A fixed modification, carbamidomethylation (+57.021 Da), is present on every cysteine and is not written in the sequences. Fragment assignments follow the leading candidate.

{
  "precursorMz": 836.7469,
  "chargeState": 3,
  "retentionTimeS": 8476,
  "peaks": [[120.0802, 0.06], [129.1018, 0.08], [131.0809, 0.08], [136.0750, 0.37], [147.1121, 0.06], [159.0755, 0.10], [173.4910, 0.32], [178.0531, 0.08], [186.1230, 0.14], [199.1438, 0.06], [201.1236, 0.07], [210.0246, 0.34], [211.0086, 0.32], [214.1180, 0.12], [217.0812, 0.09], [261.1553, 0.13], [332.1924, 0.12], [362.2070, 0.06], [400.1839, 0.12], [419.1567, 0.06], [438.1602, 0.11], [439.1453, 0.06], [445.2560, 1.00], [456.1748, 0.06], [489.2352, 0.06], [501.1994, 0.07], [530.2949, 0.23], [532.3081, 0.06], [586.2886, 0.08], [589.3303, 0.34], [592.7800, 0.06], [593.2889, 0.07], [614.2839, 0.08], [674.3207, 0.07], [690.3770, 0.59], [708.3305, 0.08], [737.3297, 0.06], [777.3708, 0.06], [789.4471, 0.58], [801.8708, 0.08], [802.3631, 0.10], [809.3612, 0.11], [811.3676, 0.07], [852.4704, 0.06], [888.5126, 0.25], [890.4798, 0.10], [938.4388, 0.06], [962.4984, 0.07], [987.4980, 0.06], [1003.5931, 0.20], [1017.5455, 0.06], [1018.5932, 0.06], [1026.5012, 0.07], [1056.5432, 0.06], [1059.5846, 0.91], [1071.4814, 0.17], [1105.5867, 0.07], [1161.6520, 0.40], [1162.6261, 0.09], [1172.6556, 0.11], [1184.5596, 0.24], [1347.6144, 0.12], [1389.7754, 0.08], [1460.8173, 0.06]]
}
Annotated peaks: y1 +K = 147.1121, y2 +N = 261.1553, y2++ = 131.0809, y3 +A = 332.1924, y5 +TV = 532.3081, y6 +G = 589.3303, y7 +T = 690.3770, y8 +V = 789.4471, y9 +V = 888.5126, y10 +E = 1017.5455, b2 +SA = 159.0755, b7 = 708.3305, b10 +TFD = 1071.4814, b11 +L = 1184.5596, b11++ = 592.7800, b12 +Y = 1347.6144, b12++ = 674.3207, y1-H2O = 129.1018, b9-H2O = 938.4388, b14-H2O++ = 737.3297, immonium F = 120.0802, immonium Y = 136.0750
First choice: SASDPIHTFDLYGSEVVTGTVANK 0.99
Modified residues: none
Formula: C110H170N28O39
Intensity explained: 37%
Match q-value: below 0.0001
From protein: WD repeat-containing protein 81 (Wdr81, Q5ND34)
Location: 1860-1883
Protein's organism: Mus musculus
Neutral mass: 2507.219 Da
Order taken from the database: S1-A2, S3-H7, T8-D10, G13-S14, T20-V21

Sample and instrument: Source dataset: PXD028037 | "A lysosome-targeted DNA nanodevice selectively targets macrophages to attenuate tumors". Sample: Mus musculus. The peptides result from digestion with trypsin. Note that the data were acquired on Orbitrap Fusion Lumos with HCD fragmentation.